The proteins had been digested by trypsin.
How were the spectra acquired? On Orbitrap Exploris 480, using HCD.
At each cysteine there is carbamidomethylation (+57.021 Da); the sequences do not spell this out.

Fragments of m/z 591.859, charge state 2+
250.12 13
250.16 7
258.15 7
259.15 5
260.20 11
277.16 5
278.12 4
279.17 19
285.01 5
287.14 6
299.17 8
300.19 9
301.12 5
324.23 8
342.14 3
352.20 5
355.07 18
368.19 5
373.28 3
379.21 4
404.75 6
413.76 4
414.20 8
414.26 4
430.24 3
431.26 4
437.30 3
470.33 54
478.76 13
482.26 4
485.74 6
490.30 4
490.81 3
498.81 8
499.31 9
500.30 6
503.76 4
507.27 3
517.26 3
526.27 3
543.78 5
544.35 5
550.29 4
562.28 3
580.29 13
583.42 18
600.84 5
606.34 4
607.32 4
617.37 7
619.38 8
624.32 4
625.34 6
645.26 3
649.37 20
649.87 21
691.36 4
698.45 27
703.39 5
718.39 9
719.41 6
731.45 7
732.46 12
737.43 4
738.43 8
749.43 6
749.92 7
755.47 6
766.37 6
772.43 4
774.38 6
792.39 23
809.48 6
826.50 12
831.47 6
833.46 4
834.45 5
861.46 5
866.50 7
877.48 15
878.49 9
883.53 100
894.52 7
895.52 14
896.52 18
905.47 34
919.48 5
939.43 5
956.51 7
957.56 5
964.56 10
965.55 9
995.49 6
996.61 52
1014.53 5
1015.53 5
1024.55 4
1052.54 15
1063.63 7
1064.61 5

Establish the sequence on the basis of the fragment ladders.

For the precursor at m/z 591.859 in charge state 2+, the neutral mass is 1181.703 Da.

y series | from C-terminus | start H2O + H+ (19.018):
y2 260.20: +241.18 = a mass that would fit K + L/I
y3 373.28: +113.08 = L/I
y4 470.33: +97.05 = P
y5 583.42: +113.09 = L/I
y6 698.45: +115.03 = D
y7 826.50: +128.05 = Q
y8 883.53: +57.03 = G
y9 996.61: +113.08 = L/I
Between the last y ion and the whole peptide (MH+): 186.10 = a mass that would fit S + V

That gives <gap 186.10>LGQDLPL<gap 241.18>; these steps do not settle the rest. L = Leu or Ile.

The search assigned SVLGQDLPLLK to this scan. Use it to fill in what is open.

SV accounts for the 186.10 gap (calc. 186.100).
LK accounts for the 241.18 gap (calc. 241.179).
Peptide mass: 1181.702 Da (calculated).

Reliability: almost certain, 99%
Identified fragments:
260.20,y2
373.28,y3
470.33,y4
583.42,y5
698.45,y6
826.50,y7
413.76,y7++
883.53,y8
996.61,y9
498.81,y9++
300.19,b3
809.48,y7-NH3
404.75,y7-H2O++
866.50,y8-NH3
490.30,y9-NH3++
299.17,LGQ internal
301.12,GQD internal
324.23,LPL internal
414.20,LGQD internal